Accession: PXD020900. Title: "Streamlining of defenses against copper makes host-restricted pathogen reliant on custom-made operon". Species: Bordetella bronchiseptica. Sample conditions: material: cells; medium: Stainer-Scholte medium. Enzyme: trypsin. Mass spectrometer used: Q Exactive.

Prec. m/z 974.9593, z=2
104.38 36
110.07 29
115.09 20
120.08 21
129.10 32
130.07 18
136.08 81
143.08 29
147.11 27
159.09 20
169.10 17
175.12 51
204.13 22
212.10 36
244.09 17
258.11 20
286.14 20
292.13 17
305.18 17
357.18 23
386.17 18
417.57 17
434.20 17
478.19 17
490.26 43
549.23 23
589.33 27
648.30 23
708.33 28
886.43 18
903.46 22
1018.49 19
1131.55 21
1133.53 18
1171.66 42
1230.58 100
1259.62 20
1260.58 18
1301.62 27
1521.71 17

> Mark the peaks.
147.11 y1 +K
204.13 y2 +G
305.18 y3 +T
490.26 y5 +GQ
589.33 y6 +V
903.46 y8 +WQ
1018.49 y9 +D
1133.53 y10 +N[Deamidated]
1230.58 y11 +P
1301.62 y12 +A
1521.71 y14 +GY
143.08 b2 +AA
357.18 b4 +VD
648.30 b7 +AGY
129.10 y1-H2O
886.43 y8-NH3
115.09 a2
169.10 AP internal
244.09 DAG internal
286.14 AVD internal
292.13 AGY internal
136.08 imm. Y
159.09 imm. W

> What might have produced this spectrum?
AAVDAGYAPN[Deamidated]DWQVGQTGK
Certainty: very strong, 98%